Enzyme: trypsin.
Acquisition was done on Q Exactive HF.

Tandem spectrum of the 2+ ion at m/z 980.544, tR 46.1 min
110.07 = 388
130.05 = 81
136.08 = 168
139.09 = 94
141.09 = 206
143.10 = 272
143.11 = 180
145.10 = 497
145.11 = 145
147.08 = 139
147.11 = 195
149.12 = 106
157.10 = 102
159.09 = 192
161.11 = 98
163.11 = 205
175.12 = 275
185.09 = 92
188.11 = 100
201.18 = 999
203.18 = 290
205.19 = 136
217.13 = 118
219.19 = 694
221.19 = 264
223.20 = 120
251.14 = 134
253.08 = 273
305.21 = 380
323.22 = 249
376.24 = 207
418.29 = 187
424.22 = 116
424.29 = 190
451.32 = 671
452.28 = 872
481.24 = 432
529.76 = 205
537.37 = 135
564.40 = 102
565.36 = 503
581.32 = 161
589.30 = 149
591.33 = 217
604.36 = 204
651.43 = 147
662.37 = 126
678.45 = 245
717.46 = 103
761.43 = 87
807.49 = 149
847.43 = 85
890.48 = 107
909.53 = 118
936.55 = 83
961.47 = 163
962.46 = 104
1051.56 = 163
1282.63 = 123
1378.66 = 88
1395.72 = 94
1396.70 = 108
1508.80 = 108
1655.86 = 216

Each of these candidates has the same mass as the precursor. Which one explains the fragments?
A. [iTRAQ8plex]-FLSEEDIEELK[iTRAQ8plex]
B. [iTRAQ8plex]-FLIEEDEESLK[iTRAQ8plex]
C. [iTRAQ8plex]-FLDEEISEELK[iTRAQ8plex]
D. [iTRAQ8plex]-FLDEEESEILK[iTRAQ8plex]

Chosen: B ([iTRAQ8plex]-FLIEEDEESLK[iTRAQ8plex]).

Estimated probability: 0.99
Fragment ions: 451.32: y1 +K[iTRAQ8plex] | 564.40: y2 +L | 651.43: y3 +S | 909.53: y5 +EE | 1282.63: y8 +EED | 1395.72: y9 +I | 1508.80: y10 +L | 452.28: b1 +[iTRAQ8plex]-F | 565.36: b2 +L | 678.45: b3 +I | 807.49: b4 +E | 1051.56: b6 +ED | 1378.66: b9-18 | 424.29: a1 | 537.37: a2